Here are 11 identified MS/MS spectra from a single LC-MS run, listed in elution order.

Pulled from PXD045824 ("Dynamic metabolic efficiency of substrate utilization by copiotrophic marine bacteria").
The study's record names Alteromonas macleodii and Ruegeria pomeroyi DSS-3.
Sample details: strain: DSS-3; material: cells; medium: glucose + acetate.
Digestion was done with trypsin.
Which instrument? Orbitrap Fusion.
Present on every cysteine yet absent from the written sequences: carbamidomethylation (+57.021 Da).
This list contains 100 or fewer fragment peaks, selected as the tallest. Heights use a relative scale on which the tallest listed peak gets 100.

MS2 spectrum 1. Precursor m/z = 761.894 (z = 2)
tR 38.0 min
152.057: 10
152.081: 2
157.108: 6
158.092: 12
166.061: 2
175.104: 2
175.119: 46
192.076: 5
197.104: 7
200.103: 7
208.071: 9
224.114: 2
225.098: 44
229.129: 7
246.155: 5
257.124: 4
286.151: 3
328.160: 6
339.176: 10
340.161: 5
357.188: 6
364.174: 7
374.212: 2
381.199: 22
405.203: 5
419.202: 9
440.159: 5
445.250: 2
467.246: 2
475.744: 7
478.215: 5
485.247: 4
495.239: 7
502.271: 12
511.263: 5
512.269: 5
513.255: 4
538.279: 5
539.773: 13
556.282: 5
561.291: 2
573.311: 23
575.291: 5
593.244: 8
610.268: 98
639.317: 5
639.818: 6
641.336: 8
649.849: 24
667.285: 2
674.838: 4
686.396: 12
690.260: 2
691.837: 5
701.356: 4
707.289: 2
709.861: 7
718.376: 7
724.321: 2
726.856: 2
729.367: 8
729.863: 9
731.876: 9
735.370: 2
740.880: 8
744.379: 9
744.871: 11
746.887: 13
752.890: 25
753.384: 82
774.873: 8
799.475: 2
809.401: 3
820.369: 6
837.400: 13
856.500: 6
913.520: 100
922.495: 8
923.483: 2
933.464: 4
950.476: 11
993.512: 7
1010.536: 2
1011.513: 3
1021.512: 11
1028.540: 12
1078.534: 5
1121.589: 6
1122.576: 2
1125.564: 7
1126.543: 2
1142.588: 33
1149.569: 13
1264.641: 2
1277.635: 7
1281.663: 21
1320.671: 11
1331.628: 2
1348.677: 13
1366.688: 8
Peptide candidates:
- SHRNDGGLIAGAQAR (confidence 99%)
Monoisotopic mass: 1521.7760 Da; Bonds covered: 14 of 14; Order not shown by the fragments: none
Annotated peaks: {"157.108": "y1-H2O", "158.092": "y1-NH3", "175.119": "y1", "197.104": "a2", "200.103": "internal AQ", "225.098": "b2", "229.129": "y2-NH3", "246.155": "y2", "257.124": "internal GAQ", "328.160": "internal AGAQ", "357.188": "y3-NH3", "364.174": "b3-NH3", "374.212": "y3", "381.199": "b3", "419.202": "b8^2", "445.250": "y4", "467.246": "a4", "475.744": "b9^2", "478.215": "b4-NH3", "485.247": "y5-NH3", "495.239": "b4", "502.271": "y5", "511.263": "b10^2", "539.773": "b11^2", "556.282": "y6-NH3", "573.311": "y6", "575.291": "b12^2", "593.244": "b5-NH3", "610.268": "b5", "639.317": "b13^2", "639.818": "b13^2+i", "641.336": "y13-NH3^2", "649.849": "y13^2", "667.285": "b6", "674.838": "b14^2", "686.396": "y7", "707.289": "b7-NH3", "709.861": "y14-NH3^2", "718.376": "y14^2", "724.321": "b7", "752.890": "prec-H2O^2", "753.384": "prec-NH3^2", "799.475": "y8", "809.401": "a8", "820.369": "b8-NH3", "837.400": "b8", "856.500": "y9", "913.520": "y10", "933.464": "b9-NH3", "950.476": "b9", "1010.536": "y11-H2O", "1011.513": "y11-NH3", "1021.512": "b10", "1028.540": "y11", "1078.534": "b11", "1125.564": "y12-NH3", "1142.588": "y12", "1149.569": "b12", "1277.635": "b13", "1281.663": "y13-NH3", "1320.671": "a14", "1331.628": "b14-NH3", "1348.677": "b14"}

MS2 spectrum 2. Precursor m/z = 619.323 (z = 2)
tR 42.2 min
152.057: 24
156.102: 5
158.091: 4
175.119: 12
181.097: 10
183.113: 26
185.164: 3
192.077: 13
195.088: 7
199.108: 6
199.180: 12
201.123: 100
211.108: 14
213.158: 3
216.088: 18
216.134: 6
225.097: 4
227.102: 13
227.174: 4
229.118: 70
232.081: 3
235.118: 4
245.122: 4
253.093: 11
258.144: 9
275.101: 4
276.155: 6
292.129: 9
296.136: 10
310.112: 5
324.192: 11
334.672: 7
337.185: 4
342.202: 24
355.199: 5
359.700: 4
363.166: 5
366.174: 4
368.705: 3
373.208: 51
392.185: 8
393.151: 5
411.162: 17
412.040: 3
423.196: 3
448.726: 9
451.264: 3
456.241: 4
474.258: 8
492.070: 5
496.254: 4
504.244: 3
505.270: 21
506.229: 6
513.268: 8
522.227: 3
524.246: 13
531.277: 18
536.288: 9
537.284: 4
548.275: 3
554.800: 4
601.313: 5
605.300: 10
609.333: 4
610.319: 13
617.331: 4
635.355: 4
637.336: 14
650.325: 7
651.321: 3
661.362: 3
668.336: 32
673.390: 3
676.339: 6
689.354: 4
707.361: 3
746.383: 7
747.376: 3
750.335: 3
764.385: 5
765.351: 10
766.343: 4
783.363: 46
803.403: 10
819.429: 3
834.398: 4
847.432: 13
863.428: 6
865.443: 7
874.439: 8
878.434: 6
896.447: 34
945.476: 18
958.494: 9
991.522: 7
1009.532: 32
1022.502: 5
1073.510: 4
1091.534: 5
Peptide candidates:
- EVLIDHGTPEK (confidence 99%)
Monoisotopic mass: 1236.6350 Da; Bonds covered: 10 of 10; Order not shown by the fragments: none
Annotated peaks: {"181.097": "internal TP-H2O", "185.164": "internal VL-CO", "195.088": "internal HG", "199.108": "internal TP", "199.180": "internal LI-CO", "201.123": "a2", "211.108": "b2-H2O", "213.158": "internal VL", "225.097": "internal DH-CO", "227.102": "internal PE", "227.174": "internal LI", "229.118": "b2", "253.093": "internal DH", "258.144": "y2-H2O", "276.155": "y2", "296.136": "internal HGT", "310.112": "internal DHG", "324.192": "b3-H2O", "334.672": "y6^2", "342.202": "b3", "355.199": "y3-H2O", "373.208": "y3", "392.185": "y7^2", "411.162": "internal DHGT", "423.196": "internal IDHG", "448.726": "y8^2", "456.241": "y4-H2O", "474.258": "y4", "505.270": "y9^2", "513.268": "y5-H2O", "531.277": "y5", "554.800": "y10^2", "610.319": "prec-H2O^2", "650.325": "y6-H2O", "668.336": "y6", "689.354": "b6-H2O", "746.383": "b7-H2O", "764.385": "b7", "765.351": "y7-H2O", "766.343": "y7-NH3", "783.363": "y7", "847.432": "b8-H2O", "865.443": "b8", "878.434": "y8-H2O", "896.447": "y8", "991.522": "y9-H2O", "1009.532": "y9", "1091.534": "b10"}

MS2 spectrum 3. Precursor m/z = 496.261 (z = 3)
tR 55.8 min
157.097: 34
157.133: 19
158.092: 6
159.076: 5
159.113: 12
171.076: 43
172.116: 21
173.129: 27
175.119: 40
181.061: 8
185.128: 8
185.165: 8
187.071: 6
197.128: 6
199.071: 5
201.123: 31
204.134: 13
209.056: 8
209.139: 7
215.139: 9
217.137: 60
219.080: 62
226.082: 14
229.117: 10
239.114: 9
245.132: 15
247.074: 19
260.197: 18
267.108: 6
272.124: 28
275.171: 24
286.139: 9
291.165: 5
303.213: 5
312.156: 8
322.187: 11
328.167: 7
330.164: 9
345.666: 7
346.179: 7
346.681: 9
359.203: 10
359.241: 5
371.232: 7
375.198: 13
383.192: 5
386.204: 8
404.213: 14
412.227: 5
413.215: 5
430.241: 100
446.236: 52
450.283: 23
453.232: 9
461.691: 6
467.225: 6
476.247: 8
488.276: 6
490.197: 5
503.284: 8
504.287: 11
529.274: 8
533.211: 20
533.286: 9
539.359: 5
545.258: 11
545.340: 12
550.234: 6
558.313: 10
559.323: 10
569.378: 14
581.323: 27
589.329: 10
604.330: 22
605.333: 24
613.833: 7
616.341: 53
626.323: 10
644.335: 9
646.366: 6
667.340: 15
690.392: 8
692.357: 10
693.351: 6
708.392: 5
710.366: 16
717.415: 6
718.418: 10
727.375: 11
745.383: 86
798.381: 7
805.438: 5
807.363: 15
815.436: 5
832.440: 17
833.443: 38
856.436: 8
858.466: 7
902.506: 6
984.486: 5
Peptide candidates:
- ENQGRPPYGVELK (confidence 90%)
Monoisotopic mass: 1485.7576 Da; Bonds covered: 6 of 12; Order not shown by the fragments: E1-Q3, G4-R5, G9-E11, L12-K13
Annotated peaks: {"226.082": "b2-H2O", "260.197": "y2", "371.232": "y3-H2O", "545.340": "y5", "558.313": "y10^2", "613.833": "y11-NH3^2", "690.392": "y6-H2O", "708.392": "y6", "805.438": "y7", "902.506": "y8"}
Probable co-eluting peptide: GVDLTVEAGK/2 at m/z 494.77, with b2 157.097, y2 204.134, b3 272.124, y3 275.171, y4 404.213, y5 503.284, y6 604.330, y7 717.415, y8 832.440

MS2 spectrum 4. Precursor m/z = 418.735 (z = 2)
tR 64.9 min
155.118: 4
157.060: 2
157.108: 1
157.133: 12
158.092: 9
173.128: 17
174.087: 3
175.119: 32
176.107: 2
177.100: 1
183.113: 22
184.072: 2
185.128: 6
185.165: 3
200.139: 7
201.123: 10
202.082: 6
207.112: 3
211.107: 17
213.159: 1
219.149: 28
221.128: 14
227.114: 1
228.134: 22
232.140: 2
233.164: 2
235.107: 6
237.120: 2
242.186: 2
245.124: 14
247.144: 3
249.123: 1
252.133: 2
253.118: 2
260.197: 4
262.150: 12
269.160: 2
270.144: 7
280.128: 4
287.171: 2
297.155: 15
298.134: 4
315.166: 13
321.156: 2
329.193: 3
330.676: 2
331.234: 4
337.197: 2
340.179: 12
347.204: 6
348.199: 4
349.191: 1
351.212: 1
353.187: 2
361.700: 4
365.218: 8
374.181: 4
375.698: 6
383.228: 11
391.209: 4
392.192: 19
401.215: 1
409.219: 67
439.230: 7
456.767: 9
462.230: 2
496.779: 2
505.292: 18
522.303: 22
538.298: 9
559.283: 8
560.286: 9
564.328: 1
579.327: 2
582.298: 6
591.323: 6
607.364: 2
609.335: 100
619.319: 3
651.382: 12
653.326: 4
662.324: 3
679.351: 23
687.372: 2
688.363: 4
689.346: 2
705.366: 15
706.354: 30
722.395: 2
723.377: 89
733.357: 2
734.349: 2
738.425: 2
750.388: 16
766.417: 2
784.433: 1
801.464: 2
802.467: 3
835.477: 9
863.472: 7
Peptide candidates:
- INSIFSR (confidence 99%)
Monoisotopic mass: 835.4552 Da; Bonds covered: 6 of 6; Order not shown by the fragments: none
Annotated peaks: {"157.108": "y1-H2O", "158.092": "y1-NH3", "173.128": "internal SI-CO", "174.087": "internal NS-CO", "175.119": "y1", "183.113": "internal SI-H2O", "184.072": "internal NS-H2O", "200.139": "a2", "201.123": "internal SI", "202.082": "internal NS", "207.112": "internal FS-CO", "211.107": "b2-NH3", "228.134": "b2", "235.107": "internal FS", "245.124": "y2-NH3", "262.150": "y2", "287.171": "a3", "297.155": "b3-H2O", "315.166": "b3", "353.187": "y6-H2O^2", "391.209": "y3-H2O", "392.192": "y3-NH3", "409.219": "y3", "522.303": "y4", "591.323": "y5-H2O", "609.335": "y5", "705.366": "y6-H2O", "706.354": "y6-NH3", "723.377": "y6"}

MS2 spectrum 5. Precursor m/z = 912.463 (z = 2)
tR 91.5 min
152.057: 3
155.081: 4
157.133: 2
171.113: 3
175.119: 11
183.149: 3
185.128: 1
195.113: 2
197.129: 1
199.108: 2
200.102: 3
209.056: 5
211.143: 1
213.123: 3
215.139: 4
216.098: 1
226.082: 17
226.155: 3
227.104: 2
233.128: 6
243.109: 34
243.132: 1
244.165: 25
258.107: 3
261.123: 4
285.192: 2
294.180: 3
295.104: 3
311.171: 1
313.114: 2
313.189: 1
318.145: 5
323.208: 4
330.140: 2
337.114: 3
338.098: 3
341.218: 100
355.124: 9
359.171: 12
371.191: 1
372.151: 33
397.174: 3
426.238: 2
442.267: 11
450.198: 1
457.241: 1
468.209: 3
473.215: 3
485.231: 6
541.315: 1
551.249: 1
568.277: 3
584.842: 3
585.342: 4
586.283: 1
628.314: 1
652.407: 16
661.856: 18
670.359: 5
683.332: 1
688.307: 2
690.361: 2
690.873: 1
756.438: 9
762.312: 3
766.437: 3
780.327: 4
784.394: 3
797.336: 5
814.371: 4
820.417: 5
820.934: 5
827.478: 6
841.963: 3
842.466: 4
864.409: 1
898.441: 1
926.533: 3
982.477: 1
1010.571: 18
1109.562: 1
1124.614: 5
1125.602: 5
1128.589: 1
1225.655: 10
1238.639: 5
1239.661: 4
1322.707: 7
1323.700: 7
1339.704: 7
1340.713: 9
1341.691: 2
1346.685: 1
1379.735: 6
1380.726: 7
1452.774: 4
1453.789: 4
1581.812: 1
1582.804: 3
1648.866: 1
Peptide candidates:
- NQELTNNPFNPLTPPK (confidence 99%)
Monoisotopic mass: 1822.9214 Da; Bonds covered: 11 of 15; Order not shown by the fragments: N1-Q2, P8-F9, P11-L12, P15-K16
Annotated peaks: {"171.113": "internal TP-CO", "183.149": "internal PL-CO", "195.113": "internal PP", "197.129": "internal LT-H2O", "199.108": "internal TP", "211.143": "internal PL", "215.139": "internal LT", "216.098": "internal TN", "226.082": "b2-NH3", "226.155": "y2-H2O", "243.109": "b2", "243.132": "internal EL", "244.165": "y2", "258.107": "internal QE", "323.208": "y3-H2O", "330.140": "internal TNN", "341.218": "y3", "355.124": "b3-NH3", "359.171": "internal NPF", "371.191": "internal QEL", "372.151": "b3", "442.267": "y4", "457.241": "a4", "468.209": "b4-NH3", "473.215": "internal NNPF", "485.231": "b4", "568.277": "b5-H2O", "586.283": "b5", "652.407": "y6", "670.359": "y12^2", "766.437": "y7", "797.336": "b7-NH3", "814.371": "b7", "1010.571": "y9", "1124.614": "y10", "1238.639": "y11", "1339.704": "y12", "1340.713": "y12+i", "1452.774": "y13", "1453.789": "y13+i", "1581.812": "y14"}

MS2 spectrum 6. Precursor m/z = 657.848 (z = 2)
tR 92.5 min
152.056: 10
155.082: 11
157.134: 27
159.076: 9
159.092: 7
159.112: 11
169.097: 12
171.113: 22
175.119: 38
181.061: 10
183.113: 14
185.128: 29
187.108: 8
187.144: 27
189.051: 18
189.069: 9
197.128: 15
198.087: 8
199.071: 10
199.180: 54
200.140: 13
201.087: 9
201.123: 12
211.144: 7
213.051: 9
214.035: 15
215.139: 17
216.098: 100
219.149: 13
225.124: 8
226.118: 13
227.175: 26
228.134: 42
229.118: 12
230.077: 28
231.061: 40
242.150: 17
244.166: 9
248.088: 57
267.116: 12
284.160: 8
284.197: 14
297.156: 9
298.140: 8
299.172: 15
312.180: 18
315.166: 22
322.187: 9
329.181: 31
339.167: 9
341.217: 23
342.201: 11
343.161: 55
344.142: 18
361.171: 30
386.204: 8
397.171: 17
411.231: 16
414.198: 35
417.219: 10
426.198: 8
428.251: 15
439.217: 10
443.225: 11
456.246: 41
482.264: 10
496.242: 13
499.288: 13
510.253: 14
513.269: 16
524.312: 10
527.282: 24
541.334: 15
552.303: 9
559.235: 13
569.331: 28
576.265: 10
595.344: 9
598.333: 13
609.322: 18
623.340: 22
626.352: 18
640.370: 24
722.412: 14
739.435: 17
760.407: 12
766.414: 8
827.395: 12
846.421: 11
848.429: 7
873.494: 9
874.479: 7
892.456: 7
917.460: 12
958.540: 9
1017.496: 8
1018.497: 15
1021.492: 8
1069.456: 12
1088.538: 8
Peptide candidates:
- LIDNIAVSQLND (confidence 99%)
Monoisotopic mass: 1313.6827 Da; Bonds covered: 8 of 11; Order not shown by the fragments: S8-Q9, N11-D12
Annotated peaks: {"199.180": "a2", "227.175": "b2", "230.077": "y2-H2O", "231.061": "y2-NH3", "248.088": "y2", "284.197": "internal IAV", "297.156": "internal VSQ-H2O", "299.172": "internal NIA", "315.166": "internal VSQ", "329.181": "internal SQL", "342.201": "b3", "343.161": "y3-H2O", "344.142": "y3-NH3", "361.171": "y3", "386.204": "internal AVSQ", "414.198": "internal DNIA", "428.251": "a4", "439.217": "b4-NH3", "443.225": "internal SQLN", "456.246": "b4", "541.334": "a5", "552.303": "b5-NH3", "559.235": "y5-NH3", "569.331": "b5", "576.265": "y5", "623.340": "b6-NH3", "640.370": "b6", "722.412": "b7-NH3", "739.435": "b7", "1088.538": "y10"}

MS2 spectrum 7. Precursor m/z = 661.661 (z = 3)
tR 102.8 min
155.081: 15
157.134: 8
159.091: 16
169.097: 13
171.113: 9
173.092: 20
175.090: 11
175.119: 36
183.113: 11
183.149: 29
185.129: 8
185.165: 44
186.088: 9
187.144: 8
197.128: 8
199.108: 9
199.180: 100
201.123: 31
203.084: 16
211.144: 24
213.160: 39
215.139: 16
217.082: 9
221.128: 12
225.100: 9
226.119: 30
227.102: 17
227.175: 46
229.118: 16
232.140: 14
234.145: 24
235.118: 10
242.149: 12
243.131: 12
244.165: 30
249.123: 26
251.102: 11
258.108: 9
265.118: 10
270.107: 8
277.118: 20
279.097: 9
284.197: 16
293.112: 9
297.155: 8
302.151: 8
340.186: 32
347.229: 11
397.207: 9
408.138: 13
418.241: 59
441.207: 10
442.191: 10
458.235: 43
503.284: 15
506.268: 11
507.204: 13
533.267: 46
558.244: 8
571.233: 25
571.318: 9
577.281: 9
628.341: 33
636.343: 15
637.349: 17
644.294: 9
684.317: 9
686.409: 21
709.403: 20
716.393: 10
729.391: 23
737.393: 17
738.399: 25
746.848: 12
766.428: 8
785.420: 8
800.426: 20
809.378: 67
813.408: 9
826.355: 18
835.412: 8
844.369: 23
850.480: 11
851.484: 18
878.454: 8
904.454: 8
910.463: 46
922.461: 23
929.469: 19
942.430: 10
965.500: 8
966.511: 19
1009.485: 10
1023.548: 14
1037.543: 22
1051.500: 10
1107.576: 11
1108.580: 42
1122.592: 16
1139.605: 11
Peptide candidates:
- HSFWQGTPLEATGLPEGR (confidence 99%)
Monoisotopic mass: 1981.9646 Da; Bonds covered: 11 of 17; Order not shown by the fragments: H1-S2, F3-W4, Q5-T7, P8-L9, P15-E16
Annotated peaks: {"159.091": "Imm-W", "175.119": "y1", "225.100": "b2", "232.140": "y2", "441.207": "y4-NH3", "458.235": "y4", "558.244": "b4", "571.318": "y5", "628.341": "y6", "729.391": "y7", "800.426": "y8", "826.355": "b7-H2O", "844.369": "b7", "929.469": "y9", "1139.605": "y11"}

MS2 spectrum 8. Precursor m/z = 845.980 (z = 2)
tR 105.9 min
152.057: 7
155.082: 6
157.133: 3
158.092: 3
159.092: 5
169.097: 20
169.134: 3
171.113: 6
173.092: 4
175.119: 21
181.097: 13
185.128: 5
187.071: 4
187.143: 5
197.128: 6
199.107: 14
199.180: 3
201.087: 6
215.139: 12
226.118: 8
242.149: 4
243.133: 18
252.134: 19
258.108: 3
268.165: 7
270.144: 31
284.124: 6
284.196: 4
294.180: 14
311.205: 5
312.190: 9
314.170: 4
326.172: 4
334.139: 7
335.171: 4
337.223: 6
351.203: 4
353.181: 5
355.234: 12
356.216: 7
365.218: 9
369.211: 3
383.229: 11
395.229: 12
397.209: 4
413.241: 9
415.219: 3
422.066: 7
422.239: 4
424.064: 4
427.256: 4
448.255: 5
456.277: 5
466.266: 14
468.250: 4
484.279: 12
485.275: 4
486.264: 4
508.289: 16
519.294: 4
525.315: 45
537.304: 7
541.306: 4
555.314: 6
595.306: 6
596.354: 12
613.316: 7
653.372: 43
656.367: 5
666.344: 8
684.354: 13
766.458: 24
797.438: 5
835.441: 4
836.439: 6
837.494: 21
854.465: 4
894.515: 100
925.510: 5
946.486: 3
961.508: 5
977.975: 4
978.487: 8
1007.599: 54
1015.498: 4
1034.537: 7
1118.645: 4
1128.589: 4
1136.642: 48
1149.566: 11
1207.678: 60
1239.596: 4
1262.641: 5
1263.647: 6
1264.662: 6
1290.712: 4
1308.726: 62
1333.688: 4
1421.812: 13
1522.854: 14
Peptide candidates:
- APTLTAELGALGAPGPVR (confidence 99%)
Monoisotopic mass: 1689.9414 Da; Bonds covered: 13 of 17; Order not shown by the fragments: A1-P2, P14-V17
Annotated peaks: {"155.082": "internal PG", "157.133": "internal AL-CO", "158.092": "y1-NH3", "169.097": "b2", "169.134": "internal PV-CO", "171.113": "internal LG", "173.092": "internal TA", "175.119": "y1", "181.097": "internal PT-H2O", "185.128": "internal AL", "187.143": "internal TL-CO", "197.128": "internal PV", "199.107": "internal PT", "201.087": "internal AE", "215.139": "internal TL", "226.118": "internal GAP", "242.149": "a3", "243.133": "internal EL", "252.134": "b3-H2O", "270.144": "b3", "294.180": "internal PTL-H2O", "312.190": "internal PTL", "314.170": "internal AEL", "351.203": "internal PGPV", "355.234": "a4", "365.218": "b4-H2O", "383.229": "b4", "413.241": "internal PTLT", "415.219": "internal LTAE", "466.266": "b5-H2O", "484.279": "b5", "508.289": "y5-NH3", "525.315": "y5", "537.304": "b6-H2O", "555.314": "b6", "596.354": "y6", "613.316": "internal PTLTAE", "653.372": "y7", "666.344": "b7-H2O", "684.354": "b7", "766.458": "y8", "797.438": "b8", "837.494": "y9", "854.465": "b9", "894.515": "y10", "1007.599": "y11", "1136.642": "y12", "1207.678": "y13", "1290.712": "y14-H2O", "1308.726": "y14", "1421.812": "y15", "1522.854": "y16"}

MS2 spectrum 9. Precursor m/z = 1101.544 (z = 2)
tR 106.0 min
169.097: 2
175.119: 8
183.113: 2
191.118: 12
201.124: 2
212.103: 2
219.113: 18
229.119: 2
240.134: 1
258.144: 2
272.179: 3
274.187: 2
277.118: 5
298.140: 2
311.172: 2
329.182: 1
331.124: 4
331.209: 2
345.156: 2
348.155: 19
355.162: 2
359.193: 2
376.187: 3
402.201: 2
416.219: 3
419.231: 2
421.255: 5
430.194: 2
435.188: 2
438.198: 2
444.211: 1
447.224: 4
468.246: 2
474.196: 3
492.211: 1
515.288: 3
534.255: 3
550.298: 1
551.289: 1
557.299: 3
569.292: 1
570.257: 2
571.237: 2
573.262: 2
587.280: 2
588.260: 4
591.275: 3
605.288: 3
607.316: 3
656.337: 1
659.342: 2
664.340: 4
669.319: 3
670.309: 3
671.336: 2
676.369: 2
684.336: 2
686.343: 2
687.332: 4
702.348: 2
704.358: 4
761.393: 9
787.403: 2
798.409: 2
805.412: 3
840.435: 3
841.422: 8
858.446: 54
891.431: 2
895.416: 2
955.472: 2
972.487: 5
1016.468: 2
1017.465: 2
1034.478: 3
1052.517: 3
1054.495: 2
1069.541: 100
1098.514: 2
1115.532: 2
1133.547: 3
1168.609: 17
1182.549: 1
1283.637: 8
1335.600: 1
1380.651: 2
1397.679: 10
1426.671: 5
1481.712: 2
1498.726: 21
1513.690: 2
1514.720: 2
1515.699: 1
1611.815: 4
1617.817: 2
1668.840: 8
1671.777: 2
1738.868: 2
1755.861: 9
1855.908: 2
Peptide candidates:
- AFEVSGLTNDVPNPPGGEFVR (confidence 99%)
Monoisotopic mass: 2201.0753 Da; Bonds covered: 19 of 20; Order not shown by the fragments: A1-F2
Annotated peaks: {"175.119": "y1", "191.118": "a2", "201.124": "internal EV-CO", "212.103": "internal PN", "219.113": "b2", "229.119": "internal EV", "240.134": "internal SGL-H2O", "258.144": "internal SGL", "274.187": "y2", "277.118": "internal FE", "311.172": "internal VPN", "329.182": "internal LTN", "331.124": "internal TND", "348.155": "b3", "359.193": "internal SGLT", "376.187": "internal FEV", "419.231": "a4", "421.255": "y3", "430.194": "internal TNDV", "438.198": "internal PPGGE", "444.211": "internal LTND", "447.224": "b4", "534.255": "b5", "550.298": "y4", "573.262": "b6-H2O", "587.280": "internal PGGEFV", "591.275": "b6", "607.316": "y5", "664.340": "y6", "676.369": "a7", "686.343": "b7-H2O", "704.358": "b7", "761.393": "y7", "787.403": "b8-H2O", "805.412": "b8", "840.435": "y8-H2O", "841.422": "y8-NH3", "858.446": "y8", "972.487": "y9", "1016.468": "b10-H2O", "1017.465": "b10-H2O+i", "1034.478": "b10", "1052.517": "y10-NH3", "1069.541": "y10", "1115.532": "b11-H2O", "1133.547": "b11", "1168.609": "y11", "1283.637": "y12", "1380.651": "y13-NH3", "1397.679": "y13", "1481.712": "y14-NH3", "1498.726": "y14", "1611.815": "y15", "1668.840": "y16", "1755.861": "y17"}

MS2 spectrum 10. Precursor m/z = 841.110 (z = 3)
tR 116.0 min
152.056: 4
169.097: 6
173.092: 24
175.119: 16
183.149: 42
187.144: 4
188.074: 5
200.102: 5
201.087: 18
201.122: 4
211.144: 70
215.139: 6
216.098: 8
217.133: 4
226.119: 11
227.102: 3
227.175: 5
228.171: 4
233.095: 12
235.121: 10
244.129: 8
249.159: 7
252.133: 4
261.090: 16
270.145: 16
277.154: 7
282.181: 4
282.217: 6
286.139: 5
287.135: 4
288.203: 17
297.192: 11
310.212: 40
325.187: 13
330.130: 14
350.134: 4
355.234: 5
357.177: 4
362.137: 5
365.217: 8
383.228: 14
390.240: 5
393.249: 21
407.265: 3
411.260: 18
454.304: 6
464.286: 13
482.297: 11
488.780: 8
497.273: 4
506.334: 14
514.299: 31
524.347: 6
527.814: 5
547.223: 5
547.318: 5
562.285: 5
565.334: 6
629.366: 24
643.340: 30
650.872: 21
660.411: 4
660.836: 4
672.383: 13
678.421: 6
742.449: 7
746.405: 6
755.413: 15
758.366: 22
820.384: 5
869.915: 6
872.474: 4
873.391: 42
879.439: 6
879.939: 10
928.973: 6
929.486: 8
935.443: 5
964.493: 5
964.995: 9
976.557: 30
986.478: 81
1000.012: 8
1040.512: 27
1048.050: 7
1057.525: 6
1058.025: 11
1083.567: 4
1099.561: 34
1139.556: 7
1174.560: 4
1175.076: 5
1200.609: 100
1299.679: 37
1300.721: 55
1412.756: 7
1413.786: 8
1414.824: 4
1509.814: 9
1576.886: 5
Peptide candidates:
- METNAGDLIYIPAGVPHLPINTGK (confidence 90%)
Monoisotopic mass: 2520.3046 Da; Bonds covered: 8 of 23; Order not shown by the fragments: M1-E2, N4-A5, G6-I9, Y10-I11, P12-V15, P16-H17, P19-K24
Annotated peaks: {"233.095": "a2", "261.090": "b2", "362.137": "b3", "488.780": "y9^2", "514.299": "y5-H2O", "547.223": "b5", "629.366": "y6", "650.872": "y13^2", "742.449": "y7", "976.557": "y9", "1300.721": "y13", "1576.886": "y15"}

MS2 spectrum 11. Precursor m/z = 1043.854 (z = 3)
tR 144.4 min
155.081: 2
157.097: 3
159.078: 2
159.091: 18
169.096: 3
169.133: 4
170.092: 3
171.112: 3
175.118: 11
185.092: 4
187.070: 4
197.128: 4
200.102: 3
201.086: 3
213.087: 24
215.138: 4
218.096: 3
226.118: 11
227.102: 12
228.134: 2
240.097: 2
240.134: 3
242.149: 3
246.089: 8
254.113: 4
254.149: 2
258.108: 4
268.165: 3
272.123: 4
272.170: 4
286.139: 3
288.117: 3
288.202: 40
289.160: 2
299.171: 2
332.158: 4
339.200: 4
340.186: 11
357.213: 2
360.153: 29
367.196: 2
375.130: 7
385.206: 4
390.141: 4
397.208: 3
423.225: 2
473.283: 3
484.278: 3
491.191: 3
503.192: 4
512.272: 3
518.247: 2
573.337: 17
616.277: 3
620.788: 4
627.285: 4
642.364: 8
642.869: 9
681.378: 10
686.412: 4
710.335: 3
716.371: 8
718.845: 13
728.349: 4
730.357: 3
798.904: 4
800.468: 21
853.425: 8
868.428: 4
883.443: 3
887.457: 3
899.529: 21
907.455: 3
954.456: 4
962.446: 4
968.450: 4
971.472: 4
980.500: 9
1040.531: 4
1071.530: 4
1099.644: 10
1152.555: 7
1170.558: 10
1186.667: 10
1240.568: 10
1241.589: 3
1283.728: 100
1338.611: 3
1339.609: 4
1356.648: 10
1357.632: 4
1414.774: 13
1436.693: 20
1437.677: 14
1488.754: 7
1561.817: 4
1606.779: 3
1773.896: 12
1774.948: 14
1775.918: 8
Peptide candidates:
- GETPELTATAAQWPDFMPSSLVNLGLDLR (confidence 99%)
Monoisotopic mass: 3128.5489 Da; Bonds covered: 17 of 28; Order not shown by the fragments: G1-E2, P4-T7, A8-A10, A11-Q12, P14-D15, S20-L21, G25-D27
Annotated peaks: {"157.097": "internal PS-CO", "159.078": "a2", "159.091": "Imm-W", "171.112": "internal LG", "175.118": "y1", "185.092": "internal PS", "187.070": "b2", "197.128": "internal LT-H2O", "200.102": "internal AQ", "213.087": "internal PD", "215.138": "internal LT", "227.102": "internal PE", "228.134": "internal NL", "254.113": "internal PSS-H2O", "272.123": "internal PSS", "286.139": "internal GLD", "288.117": "b3", "288.202": "y2", "340.186": "internal PEL", "360.153": "internal PDF", "385.206": "internal PSSL", "484.278": "internal PSSLV", "491.191": "internal PDFM", "512.272": "internal PELTA", "573.337": "y5", "642.364": "y12^2", "642.869": "y12^2+i", "686.412": "y6", "710.335": "b7-H2O", "728.349": "b7", "800.468": "y7", "887.457": "y16^2", "899.529": "y8", "971.472": "b10", "980.500": "y17^2", "1071.530": "y19-NH3^2", "1099.644": "y10", "1152.555": "b12-H2O", "1170.558": "b12", "1186.667": "y11", "1283.728": "y12", "1338.611": "b13-H2O", "1339.609": "b13-NH3", "1356.648": "b13", "1414.774": "y13", "1436.693": "b14-NH3", "1561.817": "y14", "1773.896": "y16"}